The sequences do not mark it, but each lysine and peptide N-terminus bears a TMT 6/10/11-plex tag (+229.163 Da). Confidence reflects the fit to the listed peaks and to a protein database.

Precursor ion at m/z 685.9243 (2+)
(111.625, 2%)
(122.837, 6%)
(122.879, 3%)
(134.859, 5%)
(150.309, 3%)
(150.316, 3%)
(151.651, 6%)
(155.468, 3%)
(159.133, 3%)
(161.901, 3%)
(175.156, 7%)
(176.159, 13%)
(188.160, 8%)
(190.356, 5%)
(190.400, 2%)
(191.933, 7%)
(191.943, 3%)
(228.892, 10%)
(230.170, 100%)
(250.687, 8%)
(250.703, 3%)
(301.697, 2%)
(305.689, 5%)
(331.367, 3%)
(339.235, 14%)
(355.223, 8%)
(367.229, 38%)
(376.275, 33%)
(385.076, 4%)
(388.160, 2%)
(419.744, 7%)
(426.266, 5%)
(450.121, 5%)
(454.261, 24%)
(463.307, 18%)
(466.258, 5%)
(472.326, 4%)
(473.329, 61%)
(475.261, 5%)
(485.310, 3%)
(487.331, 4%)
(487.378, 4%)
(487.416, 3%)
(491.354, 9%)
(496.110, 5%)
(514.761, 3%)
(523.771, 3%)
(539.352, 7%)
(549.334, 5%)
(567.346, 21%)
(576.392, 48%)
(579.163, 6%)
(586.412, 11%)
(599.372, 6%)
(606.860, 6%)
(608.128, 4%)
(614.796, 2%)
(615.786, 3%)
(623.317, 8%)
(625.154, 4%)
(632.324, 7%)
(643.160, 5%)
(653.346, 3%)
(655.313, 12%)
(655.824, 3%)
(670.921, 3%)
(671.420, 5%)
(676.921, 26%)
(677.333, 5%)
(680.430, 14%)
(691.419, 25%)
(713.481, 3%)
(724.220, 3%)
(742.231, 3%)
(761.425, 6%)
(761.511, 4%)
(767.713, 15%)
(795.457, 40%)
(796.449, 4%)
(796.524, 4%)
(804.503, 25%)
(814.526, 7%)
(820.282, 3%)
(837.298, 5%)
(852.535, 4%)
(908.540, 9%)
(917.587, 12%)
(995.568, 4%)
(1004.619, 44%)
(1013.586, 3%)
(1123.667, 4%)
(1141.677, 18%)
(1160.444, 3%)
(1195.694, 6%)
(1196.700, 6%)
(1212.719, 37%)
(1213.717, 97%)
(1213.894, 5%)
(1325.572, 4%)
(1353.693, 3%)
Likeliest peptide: HSILDLSK (0.99)
Calculated mass: 1369.8335 Da
Precursor mass error: +0.4 ppm
Intensity explained: 47%
Bonds covered: 7 of 7
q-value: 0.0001
Order not fixed by the main ion series: none
Assignments: [(376.28, "y1"), (463.31, "y2"), (576.39, "y3"), (691.42, "y4"), (804.50, "y5"), (917.59, "y6"), (1004.62, "y7"), (367.23, "b1"), (454.26, "b2"), (567.35, "b3"), (680.43, "b4"), (795.46, "b5"), (908.54, "b6"), (995.57, "b7"), (549.33, "b3-H2O"), (339.24, "a1"), (426.27, "a2"), (539.35, "a3"), (676.92, "precursor-H2O++"), (230.17, "intact tag")]

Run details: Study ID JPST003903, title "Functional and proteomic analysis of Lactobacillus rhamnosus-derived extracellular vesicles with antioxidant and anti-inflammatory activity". Sample from Lacticaseibacillus rhamnosus. Sample conditions: strain: BS-Pro-8 (KCTC 15876BP); material: bacterial vesicles (extracellular vesicles and cell-derived vesicles, pooled); method: TMT 6-plex, nano-LC C18, Orbitrap Exploris 480; tmt channels: extracellular vesicles and cell-derived vesicles. The proteins had been digested by trypsin. Ion dissociation was performed by HCD.